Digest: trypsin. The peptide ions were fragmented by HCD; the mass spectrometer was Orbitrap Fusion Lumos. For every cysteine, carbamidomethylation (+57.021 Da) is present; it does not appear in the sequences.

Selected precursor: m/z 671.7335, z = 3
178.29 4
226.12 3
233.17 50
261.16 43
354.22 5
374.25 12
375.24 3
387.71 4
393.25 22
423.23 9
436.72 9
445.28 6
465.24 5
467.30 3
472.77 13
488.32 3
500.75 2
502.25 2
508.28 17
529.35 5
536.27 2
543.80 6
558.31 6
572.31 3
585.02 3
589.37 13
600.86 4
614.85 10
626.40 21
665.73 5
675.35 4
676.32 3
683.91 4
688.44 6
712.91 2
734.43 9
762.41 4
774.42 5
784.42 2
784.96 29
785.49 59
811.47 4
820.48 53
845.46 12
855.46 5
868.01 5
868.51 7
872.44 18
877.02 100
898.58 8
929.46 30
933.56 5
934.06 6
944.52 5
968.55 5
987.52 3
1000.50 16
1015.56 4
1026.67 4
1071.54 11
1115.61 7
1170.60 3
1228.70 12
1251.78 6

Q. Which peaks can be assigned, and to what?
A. 375.24 y(3) +LSR, 488.32 y(4) +I, 589.37 y(5) +T, 688.44 y(6) +V, 785.49 y(7) +P, 393.25 y(7)²⁺, 898.58 y(8) +L, 1026.67 y(9) +K, 1251.78 y(11) +PQ, 626.40 y(11)²⁺, 683.91 y(12)²⁺ +D, 734.43 y(13)²⁺ +T, 784.96 y(14)²⁺ +T, 820.48 y(15)²⁺ +A, 877.02 y(16)²⁺ +L, 585.02 y(16)³⁺, 933.56 y(17)²⁺ +L, 261.16 b(2) +FL, 374.25 b(3) +L, 445.28 b(4) +A, 762.41 b(7) +TTD, 987.52 b(9) +PQ, 1115.61 b(10) +K, 558.31 b(10)²⁺, 1228.70 b(11) +L, 614.85 b(11)²⁺, 712.91 b(13)²⁺ +PV, 811.47 b(15)-NH3²⁺, 868.01 b(16)-NH3²⁺, 233.17 a(2), 665.73 precursor-H2O³⁺, 226.12 int(PQ), 354.22 int(PQK), 467.30 int(PQKL), 868.51 b(16)-NH3²⁺ isotope, 934.06 y(17)²⁺ isotope

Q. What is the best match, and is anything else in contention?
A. {"FLLATTDPQKLPVTILSR": "secure, 99%"}
Likely interfering peptide: FGVSAAAAVAVAAGPVEAAEEK [z=3] - 675.35 b(8), 676.32 y(6), 774.42 b(9), 845.46 b(10), 872.44 y(8), 929.46 y(9), 944.52 b(11), 1000.50 y(10), 1015.56 b(12), 1071.54 y(11), 1170.60 y(12)